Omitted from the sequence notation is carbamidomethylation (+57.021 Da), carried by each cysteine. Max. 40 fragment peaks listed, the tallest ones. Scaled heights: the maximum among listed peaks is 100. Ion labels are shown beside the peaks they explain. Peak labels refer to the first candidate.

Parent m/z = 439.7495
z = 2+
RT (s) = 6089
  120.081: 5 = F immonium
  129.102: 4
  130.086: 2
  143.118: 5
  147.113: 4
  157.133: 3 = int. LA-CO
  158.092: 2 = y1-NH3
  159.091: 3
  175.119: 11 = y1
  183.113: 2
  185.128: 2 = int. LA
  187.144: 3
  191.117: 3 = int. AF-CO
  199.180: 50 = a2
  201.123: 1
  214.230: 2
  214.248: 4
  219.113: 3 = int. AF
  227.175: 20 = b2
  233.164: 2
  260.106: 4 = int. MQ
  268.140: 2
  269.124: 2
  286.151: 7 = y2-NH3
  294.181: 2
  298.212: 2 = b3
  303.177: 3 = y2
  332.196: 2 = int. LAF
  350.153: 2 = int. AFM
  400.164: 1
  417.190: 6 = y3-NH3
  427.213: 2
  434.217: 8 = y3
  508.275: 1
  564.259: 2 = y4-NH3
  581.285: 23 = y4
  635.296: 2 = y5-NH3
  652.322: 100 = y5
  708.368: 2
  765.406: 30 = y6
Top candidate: ILAFMQR [near certain, 99%]
Elemental formula: C40H67N11O9S; Calculated monoisotopic mass: 877.4844 Da; Precursor error: +0.1 ppm; Backbone bonds with an ion: 6 of 6; Precursor neutral mass: 877.484 Da; Order not shown by the fragments: none

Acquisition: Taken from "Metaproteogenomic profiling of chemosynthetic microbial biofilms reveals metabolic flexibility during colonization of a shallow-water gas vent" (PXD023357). The sample: organism: microbial mat metagenome (Epsilon- and Gammaproteobacteria); material: filamentous microbial biofilm; setting: shallow-water marine gas vent, about 3 m depth; extract: total protein, Laemmli buffer and urea, in-gel trypsin digest; method: label-free nanoLC-MS/MS, C18, Q Exactive HF, data-dependent acquisition. Proteins were subjected to digestion with trypsin.